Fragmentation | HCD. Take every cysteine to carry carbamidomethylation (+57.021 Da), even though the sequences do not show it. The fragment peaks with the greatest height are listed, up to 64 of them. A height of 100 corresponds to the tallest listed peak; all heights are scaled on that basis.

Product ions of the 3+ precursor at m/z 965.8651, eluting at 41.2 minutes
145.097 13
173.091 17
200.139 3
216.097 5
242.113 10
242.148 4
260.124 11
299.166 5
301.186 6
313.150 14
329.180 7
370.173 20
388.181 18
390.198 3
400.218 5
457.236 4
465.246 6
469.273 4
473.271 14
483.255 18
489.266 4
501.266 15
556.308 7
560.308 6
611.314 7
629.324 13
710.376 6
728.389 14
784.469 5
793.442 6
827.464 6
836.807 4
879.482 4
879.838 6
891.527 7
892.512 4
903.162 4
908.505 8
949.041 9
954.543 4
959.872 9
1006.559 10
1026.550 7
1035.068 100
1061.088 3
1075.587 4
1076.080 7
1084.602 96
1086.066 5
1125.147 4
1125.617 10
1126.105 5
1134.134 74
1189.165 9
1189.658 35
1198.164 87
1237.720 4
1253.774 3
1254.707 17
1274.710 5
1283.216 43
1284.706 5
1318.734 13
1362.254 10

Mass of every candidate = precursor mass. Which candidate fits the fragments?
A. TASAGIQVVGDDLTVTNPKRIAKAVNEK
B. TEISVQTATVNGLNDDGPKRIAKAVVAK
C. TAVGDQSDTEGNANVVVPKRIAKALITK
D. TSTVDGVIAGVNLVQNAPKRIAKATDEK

TASAGIQVVGDDLTVTNPKRIAKAVNEK (A). Compare the matched b and y ions: 23 for A, 0 for B, 3 for C and 1 for D.

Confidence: 99%
Annotation:
y19++: 1035.068
y20++: 1084.602
y22++: 1198.164
y21++: 1134.134
y24++: 1283.216
y22-NH3++: 1189.658
b5-H2O: 370.173
b6-H2O: 483.255
b5: 388.181
y23++: 1254.707
b2: 173.091
b6: 501.266
b4-H2O: 313.150
a6: 473.271
b8: 728.389
b7: 629.324
y25++: 1318.734
a2: 145.097
b3: 260.124
y18++: 1006.559
y26++: 1362.254
b3-H2O: 242.113
y21-NH3++: 1125.617
y17++: 949.041
p-H2O+++: 959.872
y22-H2O++: 1189.165
y26+++: 908.505
int(SAGI): 329.180
y20-NH3++: 1076.080
y16++: 891.527
y19-NH3++: 1026.550
b7-H2O: 611.314
b8-H2O: 710.376
b9: 827.464
y5: 560.308
y24-NH3++: 1274.710
y14++: 784.469
int(TN): 216.097
y20-H2O++: 1075.587
y4: 489.266
int(IQ): 242.148
y11: 1253.774
int(AK): 200.139
y3: 390.198